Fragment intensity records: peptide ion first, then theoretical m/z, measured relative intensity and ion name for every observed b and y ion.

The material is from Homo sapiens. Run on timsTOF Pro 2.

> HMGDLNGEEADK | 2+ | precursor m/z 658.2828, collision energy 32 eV
262.14	14	y2
269.11	20	b2
333.18	27	y3
441.16	100	b4
462.22	35	y4
554.24	30	b5
591.26	7	y5
648.28	21	y6
668.28	27	b6
725.30	16	b7
762.33	23	y7
854.35	6	b8
875.41	26	y8
983.39	27	b9
990.44	14	y9
1047.46	15	y10
1054.43	22	b10
1169.45	14	b11
1178.50	45	y11

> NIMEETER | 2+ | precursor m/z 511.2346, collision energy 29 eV
228.13	18	b2
304.16	33	y2
405.21	16	y3
488.22	7	b4
534.25	46	y4
663.29	52	y5
794.33	100	y6
907.42	15	y7

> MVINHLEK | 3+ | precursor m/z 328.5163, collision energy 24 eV
263.65	92	y4(2+)
276.16	48	y2
320.67	100	y5(2+)
377.22	87	y6(2+)
389.24	80	y3
458.24	75	b4
526.30	92	y4
640.34	92	y5
708.39	97	b6
753.43	79	y6